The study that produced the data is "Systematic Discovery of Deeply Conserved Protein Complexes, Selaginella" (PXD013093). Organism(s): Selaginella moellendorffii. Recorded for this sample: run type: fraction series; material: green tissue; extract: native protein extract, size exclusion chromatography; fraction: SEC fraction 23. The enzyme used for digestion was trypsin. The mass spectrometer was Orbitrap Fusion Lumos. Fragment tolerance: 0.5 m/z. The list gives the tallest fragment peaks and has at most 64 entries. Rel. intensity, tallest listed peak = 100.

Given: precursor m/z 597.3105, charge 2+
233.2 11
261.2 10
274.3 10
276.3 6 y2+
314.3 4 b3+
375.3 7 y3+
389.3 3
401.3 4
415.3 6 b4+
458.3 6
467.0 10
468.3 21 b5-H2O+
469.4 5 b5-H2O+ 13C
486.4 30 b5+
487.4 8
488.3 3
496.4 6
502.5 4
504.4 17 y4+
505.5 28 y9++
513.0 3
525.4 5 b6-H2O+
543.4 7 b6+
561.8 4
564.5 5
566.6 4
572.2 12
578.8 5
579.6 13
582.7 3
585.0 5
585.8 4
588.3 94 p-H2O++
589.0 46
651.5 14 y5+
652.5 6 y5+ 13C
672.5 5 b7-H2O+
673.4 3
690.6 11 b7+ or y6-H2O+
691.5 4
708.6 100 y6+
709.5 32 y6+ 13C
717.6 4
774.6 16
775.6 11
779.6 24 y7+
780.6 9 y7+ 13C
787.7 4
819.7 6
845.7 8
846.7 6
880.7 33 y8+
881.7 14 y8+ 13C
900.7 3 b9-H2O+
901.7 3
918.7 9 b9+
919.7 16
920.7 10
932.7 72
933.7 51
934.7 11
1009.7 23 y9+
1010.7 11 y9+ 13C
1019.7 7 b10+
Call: ALETAGFEVTR 0.99
Calculated monoisotopic mass: 1192.6088 Da | Precursor error: -2.0 ppm | Matched intensity: 57% | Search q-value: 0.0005 | Neutral mass: 1192.606 Da | Stretches of unproven order: A1-L2